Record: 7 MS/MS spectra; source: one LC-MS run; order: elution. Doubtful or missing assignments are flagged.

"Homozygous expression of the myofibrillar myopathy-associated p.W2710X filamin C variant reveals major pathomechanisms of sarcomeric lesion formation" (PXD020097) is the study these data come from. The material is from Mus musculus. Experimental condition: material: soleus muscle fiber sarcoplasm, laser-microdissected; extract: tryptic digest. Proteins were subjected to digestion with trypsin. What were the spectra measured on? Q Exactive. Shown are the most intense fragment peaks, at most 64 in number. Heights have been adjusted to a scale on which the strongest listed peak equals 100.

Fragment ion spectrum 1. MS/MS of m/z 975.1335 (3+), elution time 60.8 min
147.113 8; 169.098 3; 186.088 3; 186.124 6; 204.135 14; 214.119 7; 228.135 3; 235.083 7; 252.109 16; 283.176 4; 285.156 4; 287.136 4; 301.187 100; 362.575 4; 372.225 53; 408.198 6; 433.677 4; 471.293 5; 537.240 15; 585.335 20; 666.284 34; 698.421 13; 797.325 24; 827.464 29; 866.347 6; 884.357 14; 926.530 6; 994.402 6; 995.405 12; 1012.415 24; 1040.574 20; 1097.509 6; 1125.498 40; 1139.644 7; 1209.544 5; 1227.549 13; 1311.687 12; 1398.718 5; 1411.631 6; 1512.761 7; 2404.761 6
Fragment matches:
- y1, 147.11
- int(AP), 169.10
- int(GQ), 186.09
- y2-18, 186.12
- y2, 204.14
- int(VN), 214.12
- int(IN), 228.14
- b2-17, 235.08
- b2, 252.11
- y3-18, 283.18
- int(NVA), 285.16
- int(TGQ), 287.14
- y3, 301.19
- y4, 372.23
- b3, 408.20
- b7-18^2, 433.68
- y5, 471.29
- b4, 537.24
- y6, 585.34
- b5, 666.28
- y7, 698.42
- b6, 797.33
- y8, 827.46
- b7-18, 866.35
- b7, 884.36
- y9, 926.53
- b8-18, 994.40
- b8, 1012.42
- y10, 1040.57
- a9, 1097.51
- b9, 1125.50
- y11, 1139.64
- y13, 1311.69
- y14, 1398.72
- b12, 1411.63
- y15, 1512.76
Proposed sequence: NHK(fo)EEMSQLTGQNSGDVNVEINVAPGK
P(correct): 90%
Runners-up: none found
Measured neutral mass: 2922.379 Da | Residues the ladder does not order: N1-H2, T10-Q12, G15-D16

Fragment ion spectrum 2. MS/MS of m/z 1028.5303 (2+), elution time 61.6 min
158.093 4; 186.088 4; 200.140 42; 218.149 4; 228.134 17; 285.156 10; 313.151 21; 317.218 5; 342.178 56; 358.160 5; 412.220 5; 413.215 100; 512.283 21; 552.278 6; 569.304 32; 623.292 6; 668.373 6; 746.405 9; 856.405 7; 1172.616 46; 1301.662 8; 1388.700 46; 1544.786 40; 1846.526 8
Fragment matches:
- int(NA-28), 158.09
- int(NA), 186.09
- a2, 200.14
- y2, 218.15
- b2, 228.13
- int(VNA), 285.16
- y3, 317.22
- b3, 342.18
- b4, 413.22
- b5, 512.28
- b6-17, 552.28
- b6, 569.30
- b7, 668.37
- y7, 746.41
- y11, 1172.62
- y12, 1301.66
- y13, 1388.70
- y15, 1544.79
Proposed sequence: (cam)-AVNAVGVSEPSEISENVVAK
P(correct): 70%
Runners-up: none found
Measured neutral mass: 2055.046 Da

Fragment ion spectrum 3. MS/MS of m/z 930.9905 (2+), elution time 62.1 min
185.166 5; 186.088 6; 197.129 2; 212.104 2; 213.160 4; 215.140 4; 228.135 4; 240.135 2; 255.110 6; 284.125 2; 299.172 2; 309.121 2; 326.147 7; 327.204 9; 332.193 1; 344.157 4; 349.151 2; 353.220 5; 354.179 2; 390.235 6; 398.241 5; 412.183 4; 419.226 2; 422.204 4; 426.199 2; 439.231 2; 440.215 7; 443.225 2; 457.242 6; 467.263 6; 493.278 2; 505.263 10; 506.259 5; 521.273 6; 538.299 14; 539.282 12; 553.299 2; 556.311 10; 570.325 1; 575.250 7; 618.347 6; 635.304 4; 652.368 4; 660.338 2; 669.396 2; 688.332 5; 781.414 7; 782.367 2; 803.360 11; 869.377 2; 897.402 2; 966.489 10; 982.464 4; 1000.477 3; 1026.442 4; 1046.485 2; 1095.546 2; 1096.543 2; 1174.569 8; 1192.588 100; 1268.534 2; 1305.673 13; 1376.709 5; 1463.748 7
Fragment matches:
- a2, 185.17
- int(NA), 186.09
- b2, 213.16
- int(LN), 228.14
- int(PEG), 284.13
- int(LNA), 299.17
- b3, 327.20
- int(NASA), 344.16
- int(GQY), 349.15
- y3, 390.24
- b4, 398.24
- int(PEGQ), 412.18
- b5-18, 467.26
- y4, 505.26
- b6-18, 538.30
- b6-17, 539.28
- b6, 556.31
- int(PEGQY), 575.25
- y5, 618.35
- b7-17, 652.37
- b7, 669.40
- int(PEGQYI), 688.33
- y6, 781.41
- y8, 966.49
- y10-18, 1174.57
- y10, 1192.59
- y11, 1305.67
- y12, 1376.71
- y13, 1463.75
Proposed sequence: VLNASAIPEGQYIDSK(fo)K
P(correct): 85%
Runners-up: VLNASAIPEGQYIDSKK(fo), 5%
Localization is not certain.
Measured neutral mass: 1859.966 Da | Residues the ladder does not order: V1-L2, P8-E9, G10-Q11, S15-K17

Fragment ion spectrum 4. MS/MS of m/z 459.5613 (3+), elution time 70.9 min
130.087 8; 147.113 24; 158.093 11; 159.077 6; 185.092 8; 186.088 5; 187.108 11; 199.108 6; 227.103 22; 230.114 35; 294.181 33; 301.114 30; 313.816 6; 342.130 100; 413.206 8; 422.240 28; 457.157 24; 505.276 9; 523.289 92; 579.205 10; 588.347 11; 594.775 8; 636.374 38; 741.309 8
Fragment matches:
- y1-17, 130.09
- y1, 147.11
- a2, 158.09
- int(TG), 159.08
- b2, 186.09
- int(PE-28), 199.11
- int(PE), 227.10
- int(TGA), 230.11
- y2, 294.18
- b3, 301.11
- int(DPE), 342.13
- y4, 422.24
- int(DPED), 457.16
- y5-18, 505.28
- y5, 523.29
- y6, 636.37
- b7, 741.31
Proposed sequence: (cam)-GADPEDVITGAFK
P(correct): 70%
Runners-up: none found
Measured neutral mass: 1375.662 Da

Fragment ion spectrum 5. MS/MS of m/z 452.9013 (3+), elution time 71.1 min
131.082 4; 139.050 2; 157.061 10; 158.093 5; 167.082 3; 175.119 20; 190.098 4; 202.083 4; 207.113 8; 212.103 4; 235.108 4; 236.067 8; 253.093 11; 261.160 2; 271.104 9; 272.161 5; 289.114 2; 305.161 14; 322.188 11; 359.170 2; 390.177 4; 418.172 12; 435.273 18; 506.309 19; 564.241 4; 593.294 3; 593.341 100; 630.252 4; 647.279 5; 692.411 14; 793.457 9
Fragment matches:
- y1-17, 158.09
- y1, 175.12
- b2, 202.08
- int(SF-28), 207.11
- int(SF), 235.11
- int(LF), 261.16
- b3-18, 271.10
- int(SAL), 272.16
- b3, 289.11
- y2-17, 305.16
- y2, 322.19
- b4-18, 418.17
- y3, 435.27
- y4, 506.31
- b5, 564.24
- y5, 593.34
- b6-18, 647.28
- y6, 692.41
- y7, 793.46
Proposed sequence: (cam)-GSSFQTVSALFR
P(correct): 70%
Runners-up: none found
Measured neutral mass: 1355.682 Da

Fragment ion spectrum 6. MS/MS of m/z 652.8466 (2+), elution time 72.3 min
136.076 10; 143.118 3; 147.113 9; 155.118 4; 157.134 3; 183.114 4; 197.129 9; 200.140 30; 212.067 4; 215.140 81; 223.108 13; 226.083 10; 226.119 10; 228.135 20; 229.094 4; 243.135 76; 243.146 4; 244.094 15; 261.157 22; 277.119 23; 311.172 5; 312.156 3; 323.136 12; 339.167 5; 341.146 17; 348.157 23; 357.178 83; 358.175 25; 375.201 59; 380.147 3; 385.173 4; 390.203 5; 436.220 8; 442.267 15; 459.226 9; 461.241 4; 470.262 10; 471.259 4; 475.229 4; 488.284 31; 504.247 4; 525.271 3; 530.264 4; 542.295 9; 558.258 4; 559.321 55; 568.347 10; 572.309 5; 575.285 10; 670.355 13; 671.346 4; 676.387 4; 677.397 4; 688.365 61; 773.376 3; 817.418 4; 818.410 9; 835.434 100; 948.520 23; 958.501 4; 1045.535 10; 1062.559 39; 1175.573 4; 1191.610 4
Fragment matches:
- y1, 147.11
- a2, 215.14
- int(GIG), 228.14
- b2, 243.14
- b3-18, 339.17
- b3, 357.18
- b4-17, 525.27
- b4, 542.30
- y8, 948.52
- y9-17, 1045.54
- y9, 1062.56
- y10, 1191.61
Proposed sequence: LENK(cam)M(ox)EGIGLK
P(correct): 40%
Runners-up: none found
Measured neutral mass: 1303.679 Da

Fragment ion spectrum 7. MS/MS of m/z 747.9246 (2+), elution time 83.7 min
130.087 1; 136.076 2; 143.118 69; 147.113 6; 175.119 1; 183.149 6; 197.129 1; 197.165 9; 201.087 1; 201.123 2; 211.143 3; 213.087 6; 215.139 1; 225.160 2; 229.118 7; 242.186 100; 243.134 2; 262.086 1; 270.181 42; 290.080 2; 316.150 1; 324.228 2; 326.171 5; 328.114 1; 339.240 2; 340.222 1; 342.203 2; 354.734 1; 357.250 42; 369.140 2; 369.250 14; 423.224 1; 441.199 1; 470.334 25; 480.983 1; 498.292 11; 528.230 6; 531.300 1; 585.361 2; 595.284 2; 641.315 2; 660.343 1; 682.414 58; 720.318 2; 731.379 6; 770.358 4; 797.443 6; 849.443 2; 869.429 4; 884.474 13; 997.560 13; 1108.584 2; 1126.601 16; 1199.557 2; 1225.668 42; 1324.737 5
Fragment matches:
- y1-17, 130.09
- a1, 143.12
- y1, 147.11
- int(LP-28), 183.15
- int(IS), 201.12
- int(LP), 211.14
- int(DP), 213.09
- int(EI-28), 215.14
- int(VE), 229.12
- a2, 242.19
- int(EI), 243.13
- b2, 270.18
- int(ISD), 316.15
- int(LPL), 324.23
- int(PDL), 326.17
- int(DPD), 328.11
- y3-18, 339.24
- y3-17, 340.22
- int(VEI), 342.20
- y3, 357.25
- b3, 369.25
- int(PDLP), 423.22
- int(DPDL), 441.20
- y4, 470.33
- b4, 498.29
- y5, 585.36
- y6, 682.41
- y7, 797.44
- y8, 884.47
- y9, 997.56
- y10-18, 1108.58
- y10, 1126.60
- y11, 1225.67
- y12, 1324.74
Proposed sequence: (cam)-LVVEISDPDLPLK
P(correct): 85%
Runners-up: none found
Measured neutral mass: 1493.835 Da | Residues the ladder does not order: P11-L12